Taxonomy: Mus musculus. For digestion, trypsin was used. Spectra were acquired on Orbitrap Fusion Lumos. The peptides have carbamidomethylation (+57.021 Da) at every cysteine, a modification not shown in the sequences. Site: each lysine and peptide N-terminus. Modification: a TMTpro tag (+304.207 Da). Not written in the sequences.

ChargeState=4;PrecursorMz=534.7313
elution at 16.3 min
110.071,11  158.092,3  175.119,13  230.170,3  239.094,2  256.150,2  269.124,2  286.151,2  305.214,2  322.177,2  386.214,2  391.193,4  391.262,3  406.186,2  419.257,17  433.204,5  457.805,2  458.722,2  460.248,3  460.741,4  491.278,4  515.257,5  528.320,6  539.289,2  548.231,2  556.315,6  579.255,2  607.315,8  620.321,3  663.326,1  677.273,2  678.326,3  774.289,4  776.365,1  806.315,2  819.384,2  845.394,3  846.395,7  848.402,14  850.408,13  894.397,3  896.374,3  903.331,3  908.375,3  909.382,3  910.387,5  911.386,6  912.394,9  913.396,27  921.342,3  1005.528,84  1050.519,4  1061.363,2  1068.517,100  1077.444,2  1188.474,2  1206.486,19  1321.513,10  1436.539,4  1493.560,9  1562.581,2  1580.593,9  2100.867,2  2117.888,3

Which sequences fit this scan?
NHSGN(deam)DERDEEDEER
Assignment confidence: 0.98
Other candidates: -

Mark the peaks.
imm(H) = 110.071, y1-NH3 = 158.092, y1 = 175.119, y2-H2O = 286.151, cleaved tag = 305.214, b3++ = 322.177, a1 = 391.262, b1 = 419.257, y3 = 433.204, a2 = 528.320, b2-NH3 = 539.289, y4 = 548.231, b2 = 556.315, y5 = 677.273, y6 = 806.315, y7-H2O = 903.331, b6-NH3 = 913.396, y7 = 921.342, y8 = 1077.444, y9-H2O = 1188.474, y9 = 1206.486, y10 = 1321.513, y11 = 1436.539, y12 = 1493.560, y13-H2O = 1562.581, y13 = 1580.593

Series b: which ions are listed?
b1, b2 and b3.

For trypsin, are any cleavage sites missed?
It contains 1, located after R8.

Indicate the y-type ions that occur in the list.
y1, y3, y4, y5, y6, y7, y8, y9, y10, y11, y12 and y13.

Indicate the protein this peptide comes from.
PHD finger protein 6 (Phf6, Q9D4J7), residues 328 to 342.